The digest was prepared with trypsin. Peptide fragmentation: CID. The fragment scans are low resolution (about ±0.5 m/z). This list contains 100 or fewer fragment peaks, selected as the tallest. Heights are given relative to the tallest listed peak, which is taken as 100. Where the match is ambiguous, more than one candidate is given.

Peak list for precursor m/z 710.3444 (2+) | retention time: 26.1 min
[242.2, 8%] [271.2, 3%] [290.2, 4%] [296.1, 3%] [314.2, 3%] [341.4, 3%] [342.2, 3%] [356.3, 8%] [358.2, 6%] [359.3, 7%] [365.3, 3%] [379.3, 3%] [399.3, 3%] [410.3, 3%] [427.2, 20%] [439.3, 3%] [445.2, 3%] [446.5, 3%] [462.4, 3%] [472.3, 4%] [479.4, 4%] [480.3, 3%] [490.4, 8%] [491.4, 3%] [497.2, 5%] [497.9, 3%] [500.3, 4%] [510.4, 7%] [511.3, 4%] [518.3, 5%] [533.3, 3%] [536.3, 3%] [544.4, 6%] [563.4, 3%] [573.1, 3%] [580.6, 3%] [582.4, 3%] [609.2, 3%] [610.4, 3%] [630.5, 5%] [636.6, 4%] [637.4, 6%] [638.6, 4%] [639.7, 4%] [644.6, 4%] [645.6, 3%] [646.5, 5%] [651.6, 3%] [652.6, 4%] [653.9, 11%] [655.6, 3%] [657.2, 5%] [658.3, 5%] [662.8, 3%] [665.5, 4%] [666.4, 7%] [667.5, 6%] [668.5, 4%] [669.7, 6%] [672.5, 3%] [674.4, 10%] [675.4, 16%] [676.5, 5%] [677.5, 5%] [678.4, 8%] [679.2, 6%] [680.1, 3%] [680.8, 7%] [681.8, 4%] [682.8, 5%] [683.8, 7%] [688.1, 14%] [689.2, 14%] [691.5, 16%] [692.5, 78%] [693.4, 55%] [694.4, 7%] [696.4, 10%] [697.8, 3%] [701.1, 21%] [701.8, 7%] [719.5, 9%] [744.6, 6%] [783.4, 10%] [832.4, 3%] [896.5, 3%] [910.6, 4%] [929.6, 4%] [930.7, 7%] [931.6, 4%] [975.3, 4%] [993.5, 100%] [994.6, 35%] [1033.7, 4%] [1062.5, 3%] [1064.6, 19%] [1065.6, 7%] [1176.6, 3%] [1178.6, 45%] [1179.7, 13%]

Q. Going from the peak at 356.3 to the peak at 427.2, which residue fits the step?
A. The gap is 70.9, which matches alanine (A), residue mass 71.0.

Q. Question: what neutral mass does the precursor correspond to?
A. 1418.674 Da. Working: subtract the proton mass 1.00728 from the m/z, then multiply by 2.

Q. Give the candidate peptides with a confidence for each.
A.
1. IQNAPLSGEDM[Oxidation]TK (confidence 0.99)

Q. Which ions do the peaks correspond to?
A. 242.2 -> b2, 356.3 -> b3, 399.3 -> a4, 410.3 -> b4-NH3, 427.2 -> b4, 510.4 -> y4, 637.4 -> b6, 653.9 -> y12++, 678.4 -> y6-H2O, 696.4 -> y6, 783.4 -> y7, 896.5 -> y8, 910.6 -> b9, 993.5 -> y9, 994.6 -> y9 iso1, 1064.6 -> y10, 1065.6 -> y10 iso1, 1178.6 -> y11, 1179.7 -> y11 iso1

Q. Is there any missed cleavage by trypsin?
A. No, none.

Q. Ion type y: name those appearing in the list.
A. y4, y6, y7, y8, y9, y10, y11 and y12.

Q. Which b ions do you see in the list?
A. b2, b3, b4, b6 and b9.

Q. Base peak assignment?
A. The peak at m/z 993.5 is y9: the last 9 residues (PLSGEDMTK), charge 1+.